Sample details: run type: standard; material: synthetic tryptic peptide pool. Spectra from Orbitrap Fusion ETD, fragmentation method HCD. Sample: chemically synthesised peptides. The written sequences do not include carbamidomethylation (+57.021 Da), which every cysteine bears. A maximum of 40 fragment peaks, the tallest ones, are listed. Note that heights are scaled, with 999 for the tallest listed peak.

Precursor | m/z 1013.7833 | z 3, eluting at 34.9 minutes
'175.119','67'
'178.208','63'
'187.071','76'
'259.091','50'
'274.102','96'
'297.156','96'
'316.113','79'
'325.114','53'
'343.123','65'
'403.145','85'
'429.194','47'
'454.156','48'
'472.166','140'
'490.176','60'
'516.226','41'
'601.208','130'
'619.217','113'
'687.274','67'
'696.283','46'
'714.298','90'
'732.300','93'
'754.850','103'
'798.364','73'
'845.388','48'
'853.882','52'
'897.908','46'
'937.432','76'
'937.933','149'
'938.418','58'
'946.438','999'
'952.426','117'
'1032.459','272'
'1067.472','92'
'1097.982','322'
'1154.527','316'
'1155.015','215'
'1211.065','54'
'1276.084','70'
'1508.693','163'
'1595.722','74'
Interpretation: ESSGEEIIMGDPAQSPESKDSTEMSLER
Reliability: good, 90%
Next best: none
Modifications: none; Molecular formula: C122H199N33O53S2; Precursor mass error: -1.7 ppm; Bonds covered: 12 of 27
Annotation:
m/z 946.438: y17^2+
m/z 1097.982: y20^2+
m/z 1154.527: y21^2+
m/z 1032.459: y19^2+
m/z 1155.015: y21^2+ iso1
m/z 1508.693: y13
m/z 937.933: y17-NH3^2+
m/z 472.166: b5-H2O
m/z 601.208: b6-H2O
m/z 952.426: y8
m/z 619.217: b6
m/z 754.850: y13^2+
m/z 274.102: int. SGE
m/z 297.156: int. PAQ
m/z 732.300: b7
m/z 1067.472: y9
m/z 714.298: b7-H2O
m/z 403.145: int. SGEE
m/z 316.113: int. GEE
m/z 937.432: y17-H2O^2+
m/z 187.071: int. GE
m/z 1595.722: y14
m/z 798.364: y14^2+
m/z 175.119: y1
m/z 343.123: b4-H2O
m/z 490.176: b5
m/z 1211.065: y22^2+
m/z 853.882: y15-NH3^2+
m/z 259.091: int. EE
m/z 845.388: b8
m/z 429.194: int. GEEI
m/z 897.908: y16^2+